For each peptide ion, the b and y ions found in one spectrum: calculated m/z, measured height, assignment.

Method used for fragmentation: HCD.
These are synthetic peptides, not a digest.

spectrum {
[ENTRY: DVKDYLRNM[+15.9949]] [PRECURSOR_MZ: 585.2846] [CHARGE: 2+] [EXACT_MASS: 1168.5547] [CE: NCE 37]
166.053 = 20 y1
215.103 = 8 b2
280.096 = 7 y2
343.198 = 8 b3
436.197 = 14 y3
445.740 = 3 b7²⁺
458.225 = 15 b4
478.237 = 31 y7²⁺
527.771 = 5 y8²⁺
549.281 = 24 y4
712.345 = 51 y5
734.372 = 2 b6
827.372 = 100 y6
890.473 = 3 b7
955.467 = 25 y7
1004.516 = 2 b8
}

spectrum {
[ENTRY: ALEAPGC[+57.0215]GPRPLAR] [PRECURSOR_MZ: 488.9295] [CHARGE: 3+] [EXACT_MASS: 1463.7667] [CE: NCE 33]
175.119 = 9 y1
185.128 = 27 b2
246.156 = 1 y2
314.171 = 9 b3
355.227 = 1 y6²⁺
383.738 = 1 y7²⁺
385.208 = 1 b4
456.293 = 3 y4
463.753 = 2 y8²⁺
492.264 = 8 y9²⁺
540.790 = 92 y10²⁺
576.309 = 59 y11²⁺
640.830 = 100 y12²⁺
697.372 = 3 y13²⁺
1106.541 = 1 b11
}

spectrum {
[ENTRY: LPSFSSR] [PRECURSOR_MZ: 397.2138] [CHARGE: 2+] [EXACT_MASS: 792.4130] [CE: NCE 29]
175.119 = 3 y1
211.144 = 6 b2
248.629 = 1 y4²⁺
262.151 = 1 y2
298.176 = 1 b3
340.672 = 100 y6²⁺
349.183 = 6 y3
496.251 = 14 y4
583.283 = 47 y5
680.336 = 28 y6
}

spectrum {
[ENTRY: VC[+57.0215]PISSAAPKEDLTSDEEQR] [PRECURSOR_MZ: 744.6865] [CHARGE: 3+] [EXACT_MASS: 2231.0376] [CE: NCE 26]
175.119 = 1 y1
260.106 = 29 b2
303.178 = 2 y2
470.243 = 1 b4
557.275 = 1 b5
561.263 = 2 y4
723.839 = 5 y12²⁺
735.369 = 5 b14²⁺
759.358 = 2 y13²⁺
763.322 = 3 y6
794.876 = 2 y14²⁺
838.392 = 9 y15²⁺
864.369 = 3 y7
881.908 = 19 y16²⁺
938.450 = 2 y17²⁺
977.453 = 2 y8
986.977 = 100 y18²⁺
1092.480 = 1 y9
1221.523 = 1 y10
1446.671 = 2 y12
}

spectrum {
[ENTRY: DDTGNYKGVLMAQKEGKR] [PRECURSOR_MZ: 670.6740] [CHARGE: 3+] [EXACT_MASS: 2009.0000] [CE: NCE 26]
175.119 = 64 y1
231.061 = 54 b2
309.190 = 19 y5²⁺
332.109 = 24 b3
360.235 = 32 y3
373.219 = 14 y6²⁺
389.130 = 6 b4
408.738 = 39 y7²⁺
474.258 = 36 y8²⁺
489.278 = 64 y4
503.173 = 14 b5
530.800 = 25 y9²⁺
532.256 = 12 b10²⁺
580.334 = 6 y10²⁺
597.777 = 9 b11²⁺
608.845 = 79 y11²⁺
617.373 = 51 y5
633.295 = 9 b12²⁺
666.237 = 16 b6
672.893 = 63 y12²⁺
745.432 = 49 y6
754.424 = 58 y13²⁺
811.446 = 42 y14²⁺
816.469 = 52 y7
825.893 = 19 b15²⁺
839.956 = 100 y15²⁺
851.353 = 9 b8
890.480 = 58 y16²⁺
918.451 = 49 b17²⁺
947.509 = 23 y8
950.421 = 33 b9
1060.593 = 7 y9
1063.505 = 39 b10
1194.546 = 7 b11
}

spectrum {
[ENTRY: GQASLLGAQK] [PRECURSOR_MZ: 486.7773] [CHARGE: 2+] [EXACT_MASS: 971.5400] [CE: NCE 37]
147.113 = 14 y1
186.087 = 100 b2
257.124 = 24 b3
258.661 = 1 y5²⁺
275.171 = 24 y2
315.203 = 1 y6²⁺
344.156 = 1 b4
346.208 = 21 y3
403.230 = 80 y4
457.241 = 1 b5
516.314 = 51 y5
570.325 = 1 b6
629.398 = 18 y6
716.430 = 31 y7
787.467 = 36 y8
}

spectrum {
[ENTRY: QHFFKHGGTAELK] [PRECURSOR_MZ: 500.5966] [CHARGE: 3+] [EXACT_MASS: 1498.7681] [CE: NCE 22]
147.113 = 21 y1
260.197 = 100 y2
266.125 = 7 b2
406.717 = 66 y8²⁺
544.298 = 16 y10²⁺
617.833 = 80 y11²⁺
618.346 = 66 y6
620.797 = 40 b11²⁺
675.367 = 39 y7
812.426 = 6 y8
}

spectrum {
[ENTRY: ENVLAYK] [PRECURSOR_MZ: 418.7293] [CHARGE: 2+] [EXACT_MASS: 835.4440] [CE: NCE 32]
147.113 = 67 y1
244.093 = 19 b2
247.652 = 1 y4²⁺
310.176 = 83 y2
343.161 = 4 b3
381.213 = 100 y3
494.297 = 64 y4
593.366 = 22 y5
707.409 = 5 y6
}

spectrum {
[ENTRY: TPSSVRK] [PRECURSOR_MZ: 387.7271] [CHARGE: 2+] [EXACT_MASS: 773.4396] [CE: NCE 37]
147.113 = 18 y1
199.108 = 12 b2
303.214 = 2 y2
337.203 = 27 y6²⁺
402.282 = 3 y3
489.314 = 30 y4
576.346 = 100 y5
673.399 = 19 y6
}

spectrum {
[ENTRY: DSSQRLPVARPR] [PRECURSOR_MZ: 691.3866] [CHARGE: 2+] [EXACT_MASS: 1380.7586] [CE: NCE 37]
175.119 = 43 y1
203.066 = 29 b2
272.172 = 100 y2
404.761 = 8 y7²⁺
574.258 = 43 b5
633.873 = 24 y11²⁺
687.342 = 17 b6
695.431 = 29 y6
808.515 = 13 y7
883.463 = 13 b8
}

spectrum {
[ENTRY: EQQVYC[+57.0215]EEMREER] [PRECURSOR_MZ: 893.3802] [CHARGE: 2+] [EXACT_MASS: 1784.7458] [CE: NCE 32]
175.119 = 83 y1
258.108 = 51 b2
304.162 = 100 y2
386.167 = 56 b3
425.198 = 3 y6²⁺
433.204 = 18 y3
485.235 = 18 b4
569.734 = 4 y8²⁺
648.299 = 4 b5
700.800 = 13 y10²⁺
720.346 = 33 y5
764.830 = 30 y11²⁺
828.859 = 80 y12²⁺
1138.462 = 14 y8
1301.525 = 21 y9
1353.556 = 7 b10
1482.599 = 21 b11
1611.641 = 16 b12
}